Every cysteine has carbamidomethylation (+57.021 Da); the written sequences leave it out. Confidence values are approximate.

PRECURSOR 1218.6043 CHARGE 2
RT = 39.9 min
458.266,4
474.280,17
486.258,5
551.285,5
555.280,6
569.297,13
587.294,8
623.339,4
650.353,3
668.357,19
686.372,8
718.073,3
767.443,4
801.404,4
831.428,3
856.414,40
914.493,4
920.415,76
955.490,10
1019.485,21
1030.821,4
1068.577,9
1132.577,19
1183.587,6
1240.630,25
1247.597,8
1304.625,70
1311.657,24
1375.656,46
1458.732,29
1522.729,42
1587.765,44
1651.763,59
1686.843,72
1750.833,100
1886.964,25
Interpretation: LGSEVTVVEFAGDIVPSM[Oxidation]DGEIR (high)
PTMs: oxidation on M18; Chemical formula: C105H170N26O38S; Theoretical neutral mass: 2435.1890 Da; Bonds covered: 10 of 22; Protein's organism: Arabidopsis thaliana; Observed mass: 2435.194 Da; Order not fixed by the main ion series: L1-V5, T6-V7, P16-R23
Marked peaks: {"b5": 486.258, "b6-H2O": 569.297, "b7-H2O": 668.357, "b7": 686.372, "y8-CH4SO": 856.414, "b9": 914.493, "y8": 920.415, "y9-CH4SO": 955.490, "y9": 1019.485, "y10-CH4SO": 1068.577, "b11": 1132.577, "y11": 1247.597, "b13": 1304.625, "y13-CH4SO": 1311.657, "y13": 1375.656, "y14-CH4SO": 1458.732, "y14": 1522.729, "y15-CH4SO": 1587.765, "y15": 1651.763, "y16-CH4SO": 1686.843, "y16": 1750.833}

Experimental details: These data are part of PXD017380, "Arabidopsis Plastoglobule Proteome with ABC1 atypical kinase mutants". The analysed material came from Arabidopsis thaliana. Protein digestion was performed with trypsin. Acquisition instrument: Q Exactive.